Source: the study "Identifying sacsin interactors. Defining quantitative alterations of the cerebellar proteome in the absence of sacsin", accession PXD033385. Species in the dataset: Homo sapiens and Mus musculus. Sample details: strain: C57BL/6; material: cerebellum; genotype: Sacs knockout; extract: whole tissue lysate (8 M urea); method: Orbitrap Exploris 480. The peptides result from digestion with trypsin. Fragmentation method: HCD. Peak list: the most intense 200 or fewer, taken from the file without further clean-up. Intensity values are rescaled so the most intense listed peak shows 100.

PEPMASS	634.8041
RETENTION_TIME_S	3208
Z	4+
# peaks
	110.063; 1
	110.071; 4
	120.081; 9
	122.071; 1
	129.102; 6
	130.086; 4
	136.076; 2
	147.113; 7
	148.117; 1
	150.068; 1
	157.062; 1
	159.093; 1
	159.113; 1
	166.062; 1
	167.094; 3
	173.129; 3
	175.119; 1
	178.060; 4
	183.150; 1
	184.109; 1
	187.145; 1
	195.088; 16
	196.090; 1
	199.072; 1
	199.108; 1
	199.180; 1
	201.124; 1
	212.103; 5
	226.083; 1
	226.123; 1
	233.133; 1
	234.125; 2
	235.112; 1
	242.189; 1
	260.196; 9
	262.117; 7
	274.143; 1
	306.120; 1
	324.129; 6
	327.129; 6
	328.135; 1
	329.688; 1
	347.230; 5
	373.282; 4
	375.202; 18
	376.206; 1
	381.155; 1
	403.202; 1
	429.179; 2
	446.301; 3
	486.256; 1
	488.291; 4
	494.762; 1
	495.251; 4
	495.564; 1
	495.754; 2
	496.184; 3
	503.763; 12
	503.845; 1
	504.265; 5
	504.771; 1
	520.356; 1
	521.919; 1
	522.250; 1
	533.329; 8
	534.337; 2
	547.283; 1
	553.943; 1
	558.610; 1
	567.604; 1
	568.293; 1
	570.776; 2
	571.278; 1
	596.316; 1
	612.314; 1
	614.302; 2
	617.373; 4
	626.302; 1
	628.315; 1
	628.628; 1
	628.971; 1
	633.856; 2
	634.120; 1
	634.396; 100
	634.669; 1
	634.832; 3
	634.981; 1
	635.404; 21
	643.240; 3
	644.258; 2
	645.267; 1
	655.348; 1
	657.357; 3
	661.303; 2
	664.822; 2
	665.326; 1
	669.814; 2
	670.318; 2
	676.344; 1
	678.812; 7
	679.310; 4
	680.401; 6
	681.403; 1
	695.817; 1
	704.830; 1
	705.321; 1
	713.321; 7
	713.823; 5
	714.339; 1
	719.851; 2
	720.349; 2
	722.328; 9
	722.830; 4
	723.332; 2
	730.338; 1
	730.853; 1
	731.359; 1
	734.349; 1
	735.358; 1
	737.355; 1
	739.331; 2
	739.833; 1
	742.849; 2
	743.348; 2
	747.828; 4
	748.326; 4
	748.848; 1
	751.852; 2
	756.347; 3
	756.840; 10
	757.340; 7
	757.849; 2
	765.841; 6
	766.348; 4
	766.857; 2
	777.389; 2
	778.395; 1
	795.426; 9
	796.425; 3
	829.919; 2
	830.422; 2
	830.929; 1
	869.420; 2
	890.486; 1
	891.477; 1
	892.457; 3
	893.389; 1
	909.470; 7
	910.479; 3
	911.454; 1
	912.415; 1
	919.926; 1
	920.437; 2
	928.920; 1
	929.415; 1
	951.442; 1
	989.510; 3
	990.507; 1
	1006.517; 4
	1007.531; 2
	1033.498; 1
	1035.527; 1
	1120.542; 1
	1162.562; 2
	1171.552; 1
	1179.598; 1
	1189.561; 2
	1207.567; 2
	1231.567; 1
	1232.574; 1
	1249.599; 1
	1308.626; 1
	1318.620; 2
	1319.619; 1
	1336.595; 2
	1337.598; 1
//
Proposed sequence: GHEGDFLIRDSESSPNDFSVSLK
Match confidence: 99%
Competing matches: nothing close
PTMs: none
Elemental formula: C109H166N30O40
Theoretical neutral mass: 2535.1878 Da
Error: -0.2 ppm
Neutral mass: 2535.187 Da
Assigned peaks: 195.088 b2+, 503.763 y9++, 756.840 b14-H2O++, 722.328 b13++, 260.196 y2+, 120.081 imm F, 795.426 y7+, 533.329 y5+, 713.321 b13-H2O++, 757.340 b14-H2O++ M+1, 147.113 y1+, 678.812 b12++, 909.470 y8+, 765.841 b14++, 680.401 y6+, 324.129 b3+, 129.102 y1-H2O+, 327.129 internal PND, 347.230 y3+, 212.103 internal PN, 713.823 b13-H2O++ M+1, 504.265 y9++ M+1, 722.830 b13++ M+1, 679.310 b12++ M+1, 747.828 y14-NH3++, 766.348 b14++ M+1, 1006.517 y9+, 748.326 y14-NH3++ M+1, 495.251 y9-NH3++, 130.086 y1-NH3+, 110.071 imm H, 643.240 b6+, 796.425 y7+ M+1, 910.479 y8+ M+1, 989.510 y9-NH3+, 167.094 a2+, 892.457 y8-NH3+, 496.184 b5+, 173.129 internal SL-CO, 446.301 y4+, 756.347 y14++, 670.318 b12-H2O++ M+1, 1162.562 y11-H2O+, 614.302 b11++, 669.814 b12-H2O++, 534.337 y5+ M+1, 495.754 y9-NH3++ M+1, 723.332 b13++ M+2, 570.776 b10++, 869.420 b8+, 1231.567 y22-NH3++, 929.415 b17++ M+1, 681.403 y6+ M+1, 504.771 y9++ M+2, 494.762 y9-H2O++, 184.109 internal PN-CO, 306.120 b3-H2O+, 381.155 b4+, 990.507 y9-NH3+ M+1, 196.090 b2+ M+1, 928.920 b17++, 1171.552 y21++, 201.124 internal SL, 328.135 internal PND M+1, 547.283 y10++, 148.117 y1+ M+1, 571.278 b10++ M+1